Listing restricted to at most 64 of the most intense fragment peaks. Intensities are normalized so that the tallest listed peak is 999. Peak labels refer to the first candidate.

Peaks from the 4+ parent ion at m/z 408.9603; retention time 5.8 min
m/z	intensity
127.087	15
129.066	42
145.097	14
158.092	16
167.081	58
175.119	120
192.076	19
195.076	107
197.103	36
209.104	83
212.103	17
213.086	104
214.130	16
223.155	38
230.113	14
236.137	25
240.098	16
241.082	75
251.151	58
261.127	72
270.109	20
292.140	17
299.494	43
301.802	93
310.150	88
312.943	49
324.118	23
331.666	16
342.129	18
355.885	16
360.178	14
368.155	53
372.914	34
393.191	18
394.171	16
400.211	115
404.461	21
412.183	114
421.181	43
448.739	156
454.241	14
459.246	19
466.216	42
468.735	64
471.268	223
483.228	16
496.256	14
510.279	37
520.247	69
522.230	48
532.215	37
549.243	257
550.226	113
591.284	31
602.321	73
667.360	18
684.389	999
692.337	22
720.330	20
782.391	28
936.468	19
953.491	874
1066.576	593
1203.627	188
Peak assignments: y1-NH3 (158.092); y1 (175.119); internal AH (209.104); internal PD (213.086); internal GR (214.130); internal HL-CO (223.155); a2 (230.113); y4^2 (236.137); b2-H2O (240.098); b2-NH3 (241.082); internal HL (251.151); internal GPD (270.109); internal TAH-H2O (292.140); y8^3 (299.494); internal TAH (310.150); b6-H2O^2 (331.666); b3-NH3 (342.129); b7-H2O^2 (360.178); y7^2 (400.211); precursor-H2O^4 (404.461); b4-H2O (412.183); y8^2 (448.739); y4-NH3 (454.241); y13^3 (459.246); b9-H2O^2 (466.216); y9-NH3^2 (468.735); y4 (471.268); b5-H2O (549.243); b5-NH3 (550.226); y11^2 (602.321); y6-NH3 (667.360); y6 (684.389); b7-NH3 (720.330); y7-NH3 (782.391); y9-NH3 (936.468); y9 (953.491); y10 (1066.576); y11 (1203.627)
Top hit: QETAHLGPDGRPAQR (prob. 0.99)
Modifications: none
Calculated mass: 1631.8128 Da
Matched intensity: 83%
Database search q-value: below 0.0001
Species: Sordaria macrospora

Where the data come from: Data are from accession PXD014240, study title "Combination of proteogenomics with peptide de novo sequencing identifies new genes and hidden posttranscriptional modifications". Species sampled: Sordaria macrospora. Sample conditions: strain: R19027 (wild type); genotype: wild type; genome: PRJNA391581; material: mycelium; time: 7 days; medium: BMM liquid medium; method: trypsin digestion, pH 8. The protease here was trypsin.